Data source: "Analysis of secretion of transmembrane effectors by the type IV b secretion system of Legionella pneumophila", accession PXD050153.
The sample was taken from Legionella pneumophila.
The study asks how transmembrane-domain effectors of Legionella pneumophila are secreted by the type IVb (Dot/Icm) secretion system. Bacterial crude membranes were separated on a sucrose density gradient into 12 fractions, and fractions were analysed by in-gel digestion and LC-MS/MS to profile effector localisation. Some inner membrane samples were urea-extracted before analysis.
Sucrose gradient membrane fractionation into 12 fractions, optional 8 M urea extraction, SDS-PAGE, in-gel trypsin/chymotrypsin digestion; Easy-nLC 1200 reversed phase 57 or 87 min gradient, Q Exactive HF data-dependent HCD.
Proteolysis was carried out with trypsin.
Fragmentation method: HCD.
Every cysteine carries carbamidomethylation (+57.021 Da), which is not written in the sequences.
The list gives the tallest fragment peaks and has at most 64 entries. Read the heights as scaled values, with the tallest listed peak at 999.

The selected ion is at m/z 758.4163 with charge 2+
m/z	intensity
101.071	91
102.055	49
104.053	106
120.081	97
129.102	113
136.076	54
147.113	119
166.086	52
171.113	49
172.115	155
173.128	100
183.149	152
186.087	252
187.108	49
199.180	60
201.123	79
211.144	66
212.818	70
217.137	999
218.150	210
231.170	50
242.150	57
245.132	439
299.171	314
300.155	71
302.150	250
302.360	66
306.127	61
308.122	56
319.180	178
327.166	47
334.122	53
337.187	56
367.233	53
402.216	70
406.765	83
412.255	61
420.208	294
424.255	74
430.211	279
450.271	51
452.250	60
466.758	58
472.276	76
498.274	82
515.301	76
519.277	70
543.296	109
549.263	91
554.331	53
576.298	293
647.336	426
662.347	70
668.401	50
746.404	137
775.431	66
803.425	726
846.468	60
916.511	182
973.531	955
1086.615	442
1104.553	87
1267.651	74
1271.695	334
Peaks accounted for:
| m/z | ion |
|---|---|
| 147.113 | y1 |
| 218.150 | y2 |
| 420.208 | y4 |
| 519.277 | y5 |
| 576.298 | y6 |
| 647.336 | y7 |
| 746.404 | y8 |
| 803.425 | y9 |
| 402.216 | y9^2+ |
| 916.511 | y10 |
| 973.531 | y11 |
| 1086.615 | y12 |
| 1271.695 | y14 |
| 245.132 | b2 |
| 302.150 | b3 |
| 430.211 | b4 |
| 543.296 | b5 |
| 129.102 | y1-18 |
| 201.123 | y2-17 |
| 217.137 | a2 |
| 515.301 | a5 |
| 171.113 | internal IG |
| 186.087 | internal GQ |
| 187.108 | internal VS |
| 242.150 | internal QL |
| 299.171 | internal IGQ |
| 412.255 | internal IGQL |
| 101.071 | immonium Q |
| 104.053 | immonium M |
Best candidate: MIGQLGLGVAGVSDAK 99%
Mods: none
Formula: C65H114N18O21S
Calculated mass: 1514.8127 Da
Error: +3.5 ppm
Share of listed intensity explained: 75%
Bond coverage: 13 of 15
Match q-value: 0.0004